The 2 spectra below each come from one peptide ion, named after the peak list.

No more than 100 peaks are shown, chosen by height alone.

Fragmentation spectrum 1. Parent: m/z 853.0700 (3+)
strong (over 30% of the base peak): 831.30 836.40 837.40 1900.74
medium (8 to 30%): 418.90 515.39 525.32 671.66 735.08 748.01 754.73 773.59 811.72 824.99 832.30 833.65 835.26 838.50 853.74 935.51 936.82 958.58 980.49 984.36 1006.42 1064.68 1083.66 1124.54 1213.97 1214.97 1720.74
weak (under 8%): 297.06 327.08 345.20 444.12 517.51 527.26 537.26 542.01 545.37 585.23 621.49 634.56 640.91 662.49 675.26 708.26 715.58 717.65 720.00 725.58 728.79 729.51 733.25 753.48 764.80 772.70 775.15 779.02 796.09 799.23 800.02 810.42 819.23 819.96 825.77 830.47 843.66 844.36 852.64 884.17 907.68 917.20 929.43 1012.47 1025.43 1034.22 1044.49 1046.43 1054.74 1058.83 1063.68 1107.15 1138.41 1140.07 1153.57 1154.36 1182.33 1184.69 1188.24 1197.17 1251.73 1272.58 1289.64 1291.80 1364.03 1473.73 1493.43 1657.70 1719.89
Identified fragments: y8+ or b7+ 836.40, y21++ 1213.97, b7++ or y8++ 418.90, y9+ 935.51, y10-H2O+ 1064.68, y5+ 515.39, y19+++ 748.01, y17++ 1006.42, b5+ 545.37, y18++ 1063.68, y3+ 345.20, y11+ 1153.57, b6+ 708.26, b5-H2O+ 527.26, b12+ 1473.73, y14++ 796.09, y13++ 715.58, b10+ 1289.64
Candidate: KSVDDYQEC[+58.0055]YLAM[+15.9949]VPSHAVVAR picked at isotope +2
Confidence: 90%
Other contenders: nothing close

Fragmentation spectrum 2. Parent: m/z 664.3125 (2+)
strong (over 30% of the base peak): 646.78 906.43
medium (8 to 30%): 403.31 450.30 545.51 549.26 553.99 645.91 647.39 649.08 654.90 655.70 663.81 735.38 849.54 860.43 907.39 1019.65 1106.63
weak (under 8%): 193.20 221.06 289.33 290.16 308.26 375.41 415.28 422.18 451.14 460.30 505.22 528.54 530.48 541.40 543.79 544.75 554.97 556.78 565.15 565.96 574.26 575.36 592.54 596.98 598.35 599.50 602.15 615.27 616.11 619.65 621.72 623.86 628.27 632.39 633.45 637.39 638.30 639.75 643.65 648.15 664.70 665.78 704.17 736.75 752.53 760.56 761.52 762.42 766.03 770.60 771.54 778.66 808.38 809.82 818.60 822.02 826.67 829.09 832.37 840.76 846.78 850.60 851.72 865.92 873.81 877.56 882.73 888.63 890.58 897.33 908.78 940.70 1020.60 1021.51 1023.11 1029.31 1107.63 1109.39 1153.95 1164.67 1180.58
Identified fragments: y8+ 906.43, precursor-H2O++ 654.90, y8+ isotope 907.39, y10++ 553.99, y6+ 735.38, y4+ 450.30, b4-H2O+ 403.31, y7+ 849.54, b8-NH3+ 860.43, y9+ 1019.65, y10+ 1106.63, y5+ 549.26, y10+ isotope 1107.63, y7+ isotope 850.60, a2+ 193.20, b3+ 308.26, b6-NH3+ 575.36, b2+ 221.06, b8+ 877.56, b6-H2O+ 574.26, b3-H2O+ 290.16, b11+ 1180.58, b5-H2O+ 460.30, y4+ isotope 451.14, y3+ 289.33
Candidate: GYSLGNWVC[+58.0055]AAK picked at isotope +1
Confidence: 90%
Other contenders: nothing close

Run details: Species of origin: Homo sapiens. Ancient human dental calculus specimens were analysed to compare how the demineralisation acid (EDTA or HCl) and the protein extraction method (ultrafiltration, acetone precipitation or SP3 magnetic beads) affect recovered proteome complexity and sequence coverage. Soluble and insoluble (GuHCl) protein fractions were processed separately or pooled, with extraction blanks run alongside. Experimental condition: material: ancient dental calculus. Digestion: trypsin. Fragment masses are of low resolution, good to about 0.5 m/z.